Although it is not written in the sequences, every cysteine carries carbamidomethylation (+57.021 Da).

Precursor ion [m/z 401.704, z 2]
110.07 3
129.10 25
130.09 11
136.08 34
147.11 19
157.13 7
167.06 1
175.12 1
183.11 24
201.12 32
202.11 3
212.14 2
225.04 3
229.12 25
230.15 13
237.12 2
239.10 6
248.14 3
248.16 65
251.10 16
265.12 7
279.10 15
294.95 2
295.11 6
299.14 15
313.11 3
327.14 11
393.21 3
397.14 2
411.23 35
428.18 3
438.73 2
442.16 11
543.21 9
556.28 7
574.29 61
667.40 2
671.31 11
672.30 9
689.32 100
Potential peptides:
1. LDYYTK, probability 0.99
Formula: C38H55N7O12; Monoisotopic mass: 801.3909 Da; Intensity explained: 87%; Backbone bonds with an ion: 5 of 5; Taxon: Homo sapiens; Order not shown by the fragments: none
Fragment ions: 129.10 -> y1-H2O, 130.09 -> y1-NH3, 136.08 -> imm Y, 147.11 -> y1, 201.12 -> a2, 229.12 -> b2, 230.15 -> y2-H2O, 237.12 -> int. YT-CO, 248.16 -> y2, 251.10 -> int. DY-CO, 265.12 -> int. YT, 279.10 -> int. DY, 299.14 -> int. YY-CO, 327.14 -> int. YY, 393.21 -> y3-H2O, 411.23 -> y3, 428.18 -> int. YYT, 442.16 -> int. DYY, 543.21 -> int. DYYT, 556.28 -> y4-H2O, 574.29 -> y4, 671.31 -> y5-H2O, 689.32 -> y5

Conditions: Sampled organism(s): Homo sapiens. Digestion: trypsin. Fragmentation by HCD.